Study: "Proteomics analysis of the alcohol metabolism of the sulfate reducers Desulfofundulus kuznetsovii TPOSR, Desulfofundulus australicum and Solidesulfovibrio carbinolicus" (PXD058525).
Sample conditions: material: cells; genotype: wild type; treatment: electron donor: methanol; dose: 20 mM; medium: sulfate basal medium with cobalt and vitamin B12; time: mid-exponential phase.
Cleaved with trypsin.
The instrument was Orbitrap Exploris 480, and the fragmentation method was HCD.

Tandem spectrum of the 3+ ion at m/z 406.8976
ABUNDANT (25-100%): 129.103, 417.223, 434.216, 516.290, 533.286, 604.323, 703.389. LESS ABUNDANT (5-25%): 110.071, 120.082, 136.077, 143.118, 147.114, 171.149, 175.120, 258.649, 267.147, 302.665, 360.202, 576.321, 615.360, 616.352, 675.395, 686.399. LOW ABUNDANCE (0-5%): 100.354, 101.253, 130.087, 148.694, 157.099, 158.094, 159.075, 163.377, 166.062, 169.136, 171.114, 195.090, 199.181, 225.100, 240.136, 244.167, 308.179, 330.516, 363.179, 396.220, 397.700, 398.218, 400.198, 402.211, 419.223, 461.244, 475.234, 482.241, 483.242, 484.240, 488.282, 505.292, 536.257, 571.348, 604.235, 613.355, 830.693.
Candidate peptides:
#1 HGPAAVAVVGGQR | firm, 99%
Mods: none
Theoretical neutral mass: 1217.6629 Da
Precursor error: +6.6 ppm
Intensity explained: 79%
Bond coverage: 9 of 12
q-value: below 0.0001
Protein match: NADH dehydrogenase (Quinone) subunit G (nuoG, A0A4V0YR27)
Location: 305-317
Observed mass: 1217.671 Da
Fragment ions: 175.120 y1; 360.202 y3; 417.223 y4; 516.290 y5; 258.649 y5++; 615.360 y6; 308.179 y6++; 686.399 y7; 195.090 b2; 363.179 b4; 434.216 b5; 533.286 b6; 267.147 b6++; 604.323 b7; 302.665 b7++; 703.389 b8; 158.094 y1-NH3; 400.198 y4-NH3; 505.292 a6; 675.395 a8; 129.103 int VG-CO; 143.118 int AV-CO; 157.099 int VG; 171.114 int AV; 240.136 int PAA; 110.071 immonium H